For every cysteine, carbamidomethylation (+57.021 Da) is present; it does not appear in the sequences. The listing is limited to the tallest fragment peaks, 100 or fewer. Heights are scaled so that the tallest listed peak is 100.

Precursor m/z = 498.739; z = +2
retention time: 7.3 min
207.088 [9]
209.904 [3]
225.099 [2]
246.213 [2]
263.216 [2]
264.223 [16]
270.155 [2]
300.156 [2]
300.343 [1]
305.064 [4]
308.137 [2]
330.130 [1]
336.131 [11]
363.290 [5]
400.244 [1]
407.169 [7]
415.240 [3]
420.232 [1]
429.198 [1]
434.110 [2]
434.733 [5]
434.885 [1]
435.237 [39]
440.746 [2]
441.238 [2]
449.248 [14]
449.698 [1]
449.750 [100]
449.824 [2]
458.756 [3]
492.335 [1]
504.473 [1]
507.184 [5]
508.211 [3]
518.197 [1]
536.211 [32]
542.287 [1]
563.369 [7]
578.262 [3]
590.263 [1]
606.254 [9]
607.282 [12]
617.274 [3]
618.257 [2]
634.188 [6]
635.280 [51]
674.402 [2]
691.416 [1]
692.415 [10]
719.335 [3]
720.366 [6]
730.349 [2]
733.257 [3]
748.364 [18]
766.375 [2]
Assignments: 264.223 [y2 +LK[Label:2H(4)]] | 363.290 [y3 +V] | 492.335 [y4 +E] | 563.369 [y5 +A] | 692.415 [y6 +E] | 415.240 [y7++ +H] | 305.064 [b2 +S[Phospho]H] | 434.110 [b3 +E] | 634.188 [b5 +AE] | 733.257 [b6 +V] | 246.213 [y2-H2O] | 674.402 [y6-H2O] | 207.088 [b2-H3PO4] | 336.131 [b3-H3PO4] | 407.169 [b4-H3PO4] | 536.211 [b5-H3PO4] | 635.280 [b6-H3PO4] | 748.364 [b7-H3PO4] | 449.750 [precursor-H3PO4++] | 300.156 [internal AEV] | 330.130 [internal EAE] | 429.198 [internal EAEV]
What it could be:
1. S[Phospho]HEAEVLK[Label:2H(4)] (very strong, 99%)
Chemical formula: C39H62[2H]4N11O17P
Matched intensity: 68%
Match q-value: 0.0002
Protein: Stathmin (STMN1, P16949)
Protein positions: 63-70
Organism: Homo sapiens
Order not fixed by the main ion series: L7-K8

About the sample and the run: Sample organism: Homo sapiens. Sample conditions: strain: Jurkat (CD22BBz CAR clone) co-incubated with NALM6; material: cells; time: 15 min co-incubation; extract: phosphopeptides (TiO2 and Fe-NTA enrichment); fraction: high pH fraction 6. Proteins were cut into peptides with trypsin. Data were collected with HCD fragmentation on Q Exactive HF-X.